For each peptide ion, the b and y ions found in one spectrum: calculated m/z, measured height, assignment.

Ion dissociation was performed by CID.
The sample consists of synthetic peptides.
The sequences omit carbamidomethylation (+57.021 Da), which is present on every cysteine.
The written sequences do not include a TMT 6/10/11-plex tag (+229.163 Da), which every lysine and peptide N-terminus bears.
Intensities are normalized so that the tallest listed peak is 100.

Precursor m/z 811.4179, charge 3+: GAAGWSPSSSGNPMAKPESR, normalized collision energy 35
244.627	1.3 [y4++]
262.151	22.1 [y2]
287.192	7.8 [b1]
358.229	13.0 [b2]
391.194	1.3 [y3]
423.256	5.2 [y5++]
429.266	18.2 [b3]
458.774	9.1 [y6++]
486.287	19.5 [b4]
488.246	46.8 [y4]
524.295	2.6 [y7++]
572.821	5.2 [y8++]
629.842	11.7 [y9++]
658.353	20.8 [y10++]
672.367	46.8 [b5]
701.869	13.0 [y11++]
745.385	15.6 [y12++]
759.399	100.0 [b6]
788.901	2.6 [y13++]
837.428	50.6 [y14++]
845.504	18.2 [y5]
856.451	3.9 [b7]
880.944	39.0 [y15++]
916.541	24.7 [y6]
943.484	11.7 [b8]
973.004	54.5 [b16++]
973.983	68.8 [y16++]
1002.494	31.2 [y17++]
1021.530	2.6 [b17++]
1030.516	14.3 [b9]
1038.013	19.5 [y18++]
1047.582	11.7 [y7]
1073.531	10.4 [y19++]
1086.051	50.6 [b18++]
1117.548	7.8 [b10]
1129.567	42.8 [b19++]
1144.635	50.6 [y8]
1174.569	7.8 [b11]
1258.677	5.2 [y9]
1288.612	33.8 [b12]
1315.699	7.8 [y10]
1385.665	2.6 [b13]
1402.731	5.2 [y11]
1489.763	2.6 [y12]
1516.705	6.5 [b14]
1576.795	2.6 [y13]
1587.742	5.2 [b15]
1673.848	5.2 [y14]
1760.880	1.3 [y15]

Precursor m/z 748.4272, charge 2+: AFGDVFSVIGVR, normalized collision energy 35
301.207	17.0 [b1]
331.209	3.0 [y3]
444.293	4.0 [y4]
448.276	11.0 [b2]
505.297	6.0 [b3]
543.361	4.0 [y5]
620.324	100.0 [b4]
630.393	9.0 [y6]
719.393	20.0 [b5]
777.462	11.0 [y7]
866.461	9.0 [b6]
876.530	93.0 [y8]
953.493	13.0 [b7]
991.557	7.0 [y9]
1048.579	24.0 [y10]
1052.561	17.0 [b8]
1165.646	17.0 [b9]
1195.647	37.0 [y11]
1222.667	12.0 [b10]
1321.735	12.0 [b11]

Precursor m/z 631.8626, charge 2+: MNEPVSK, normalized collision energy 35
330.218	2.0 [y4++]
361.211	20.0 [b1]
376.276	18.0 [y1]
463.308	23.0 [y2]
475.254	19.0 [b2]
562.376	3.0 [y3]
604.296	94.0 [b3]
659.429	100.0 [y4]
701.349	5.0 [b4]
788.472	11.0 [y5]
800.417	17.0 [b5]
887.449	7.0 [b6]
902.514	29.0 [y6]

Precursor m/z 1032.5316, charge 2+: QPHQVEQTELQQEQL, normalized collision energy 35
358.229	11.0 [b1]
455.282	2.0 [b2]
517.262	3.0 [y4]
538.788	3.0 [b7++]
589.312	3.0 [b8++]
592.340	7.0 [b3]
645.320	4.0 [y5]
653.833	22.0 [b9++]
710.375	18.0 [b10++]
720.399	18.0 [b4]
758.404	13.0 [y6]
774.404	29.0 [b11++]
805.394	1.0 [y13++]
819.467	23.0 [b5]
838.434	50.0 [b12++]
887.447	5.0 [y7]
902.955	100.0 [b13++]
948.510	22.0 [b6]
966.984	100.0 [b14++]
988.495	19.0 [y8]
1076.569	20.0 [b7]
1177.616	8.0 [b8]
1245.596	5.0 [y10]
1306.659	22.0 [b9]
1344.664	2.0 [y11]
1419.743	41.0 [b10]
1472.723	3.0 [y12]
1547.802	28.0 [b11]
1675.860	2.0 [b12]
1706.834	11.0 [y14]
1804.903	2.0 [b13]

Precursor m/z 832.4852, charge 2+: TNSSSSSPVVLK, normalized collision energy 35
331.218	12.0 [b1]
376.276	68.0 [y1]
445.261	12.0 [b2]
479.810	2.0 [y7++]
489.360	70.0 [y2]
532.293	11.0 [b3]
588.428	55.0 [y3]
610.358	3.0 [y10++]
619.325	19.0 [b4]
687.497	6.0 [y4]
706.357	26.0 [b5]
784.549	100.0 [y5]
793.389	41.0 [b6]
871.581	33.0 [y6]
880.421	69.0 [b7]
958.613	30.0 [y7]
977.474	6.0 [b8]
1045.646	25.0 [y8]
1076.542	59.0 [b9]
1132.677	25.0 [y9]
1175.611	76.0 [b10]
1219.710	19.0 [y10]
1288.695	47.0 [b11]
1333.752	22.0 [y11]

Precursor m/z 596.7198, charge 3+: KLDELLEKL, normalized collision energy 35
294.218	5.0 [b1++]
350.760	5.0 [b2++]
408.273	100.0 [b3++]
472.794	47.0 [b4++]
487.310	1.0 [y6++]
489.360	20.0 [y2]
529.337	42.0 [b5++]
544.824	3.0 [y7++]
585.879	27.0 [b6++]
618.402	21.0 [y3]
650.400	30.0 [b7++]
731.486	18.0 [y4]
815.539	58.0 [b3]
844.570	13.0 [y5]
944.582	2.0 [b4]
973.613	30.0 [y6]
1057.666	2.0 [b5]
1088.640	2.0 [y7]
1170.750	1.0 [b6]
1201.724	2.0 [y8]
1299.792	2.0 [b7]

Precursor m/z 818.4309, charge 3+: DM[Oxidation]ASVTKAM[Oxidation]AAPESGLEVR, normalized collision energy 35
274.187	33.3 [y2]
639.860	33.3 [b8++]
660.367	66.7 [y6]
749.370	33.3 [b5]
784.415	66.7 [b11++]
886.463	100.0 [y8]
897.463	33.3 [b13++]
1090.553	100.0 [b17++]

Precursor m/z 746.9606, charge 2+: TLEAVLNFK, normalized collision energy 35
331.218	20.0 [b1]
375.739	2.0 [y4++]
376.276	34.0 [y1]
444.302	21.0 [b2]
523.344	39.0 [y2]
573.345	72.0 [b3]
637.387	55.0 [y3]
644.382	100.0 [b4]
750.471	9.0 [y4]
849.540	37.0 [y5]
856.534	43.0 [b6]
920.577	64.0 [y6]
970.577	28.0 [b7]
1049.619	33.0 [y7]
1117.646	20.0 [b8]
1162.703	29.0 [y8]

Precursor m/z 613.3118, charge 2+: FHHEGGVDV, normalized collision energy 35
233.113	1.0 [y2]
377.239	2.0 [b1]
390.703	12.0 [b4++]
419.214	6.0 [b5++]
446.225	1.0 [y5]
447.725	20.0 [b6++]
497.259	37.0 [b7++]
514.298	13.0 [b2]
554.772	100.0 [b8++]
575.267	3.0 [y6]
651.356	12.0 [b3]
712.326	6.0 [y7]
780.399	11.0 [b4]
837.421	1.0 [b5]
894.442	1.0 [b6]